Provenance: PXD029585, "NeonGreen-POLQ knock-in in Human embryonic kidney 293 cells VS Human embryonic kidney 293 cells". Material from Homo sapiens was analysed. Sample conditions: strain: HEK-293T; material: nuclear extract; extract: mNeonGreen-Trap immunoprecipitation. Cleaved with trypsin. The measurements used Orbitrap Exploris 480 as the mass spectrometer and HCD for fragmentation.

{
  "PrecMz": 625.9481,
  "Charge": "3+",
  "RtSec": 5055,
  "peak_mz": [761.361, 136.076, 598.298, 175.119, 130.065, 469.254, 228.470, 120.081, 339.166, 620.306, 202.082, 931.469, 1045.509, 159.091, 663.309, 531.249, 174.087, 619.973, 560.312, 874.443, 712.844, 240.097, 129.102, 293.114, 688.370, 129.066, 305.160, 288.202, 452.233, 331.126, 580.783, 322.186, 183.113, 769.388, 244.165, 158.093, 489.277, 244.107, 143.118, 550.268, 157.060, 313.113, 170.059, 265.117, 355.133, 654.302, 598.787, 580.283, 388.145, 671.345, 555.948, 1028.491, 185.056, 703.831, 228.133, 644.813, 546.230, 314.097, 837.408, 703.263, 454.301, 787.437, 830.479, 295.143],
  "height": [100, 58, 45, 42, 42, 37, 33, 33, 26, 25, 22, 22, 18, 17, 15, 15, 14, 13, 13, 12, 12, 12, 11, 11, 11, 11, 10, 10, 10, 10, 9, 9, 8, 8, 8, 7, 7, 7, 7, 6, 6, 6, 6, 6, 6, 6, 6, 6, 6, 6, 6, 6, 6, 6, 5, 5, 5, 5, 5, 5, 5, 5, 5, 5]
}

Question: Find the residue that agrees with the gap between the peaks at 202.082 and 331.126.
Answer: A difference of 129.044 is observed; it matches glutamate (E), residue mass 129.043.

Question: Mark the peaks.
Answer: y1 +R (175.119); y2 +F (322.186); y3 +F (469.254); y4 +E (598.298); y5 +Y (761.361); y6 +L (874.443); y7 +G (931.469); y8 +N (1045.509); b2 +NS (202.082); b3 +E (331.126); b4 +G (388.145); b6 +WE (703.263); y1-NH3 (158.093); y2-NH3 (305.160); y3-NH3 (452.233); y4-H2O (580.283); y8-NH3 (1028.491); b2-NH3 (185.056); b3-H2O (313.113); b3-NH3 (314.097); a2 (174.087); internal GW (244.107); internal YE-CO (265.117); internal YE (293.114); internal FF (295.143); imm. F (120.081); imm. Y (136.076); imm. W (159.091)

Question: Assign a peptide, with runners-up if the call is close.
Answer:
1. NSEGWEQNGLYEFFR	0.99

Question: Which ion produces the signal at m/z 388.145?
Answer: The peak at m/z 388.145 is assigned to b4, which represents the first 4 residues (NSEG), charge 1+.

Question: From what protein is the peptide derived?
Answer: Calcium homeostasis endoplasmic reticulum protein (CHERP, Q8IWX8), residues 704 to 718.